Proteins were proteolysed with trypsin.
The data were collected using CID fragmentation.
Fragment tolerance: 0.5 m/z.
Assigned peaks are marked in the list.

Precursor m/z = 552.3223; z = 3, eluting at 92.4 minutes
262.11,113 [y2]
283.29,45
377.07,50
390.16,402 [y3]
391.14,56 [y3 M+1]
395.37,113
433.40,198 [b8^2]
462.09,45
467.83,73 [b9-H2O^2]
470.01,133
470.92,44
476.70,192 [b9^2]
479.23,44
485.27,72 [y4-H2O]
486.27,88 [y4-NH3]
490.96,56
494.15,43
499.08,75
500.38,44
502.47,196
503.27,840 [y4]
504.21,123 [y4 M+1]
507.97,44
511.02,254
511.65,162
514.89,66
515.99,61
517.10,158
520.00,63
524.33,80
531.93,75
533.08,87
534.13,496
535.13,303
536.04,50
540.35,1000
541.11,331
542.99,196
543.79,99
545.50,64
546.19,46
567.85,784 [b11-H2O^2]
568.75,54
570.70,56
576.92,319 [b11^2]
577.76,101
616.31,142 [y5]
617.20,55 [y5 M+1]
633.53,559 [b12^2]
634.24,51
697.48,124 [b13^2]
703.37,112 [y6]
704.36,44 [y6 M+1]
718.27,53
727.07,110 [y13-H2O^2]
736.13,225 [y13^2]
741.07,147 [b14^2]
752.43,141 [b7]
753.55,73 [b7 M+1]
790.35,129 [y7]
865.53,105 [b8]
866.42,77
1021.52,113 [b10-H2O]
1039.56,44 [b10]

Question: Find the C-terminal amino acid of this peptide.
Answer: Arginine [R].

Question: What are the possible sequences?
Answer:
- SPPLPFLLSSLLQSR, almost certain, 99%

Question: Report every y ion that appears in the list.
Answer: y2, y3, y4, y5, y6, y7 and y13.

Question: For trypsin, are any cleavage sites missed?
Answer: No site was missed.

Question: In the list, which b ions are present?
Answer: b7, b8, b9, b10, b11, b12, b13 and b14.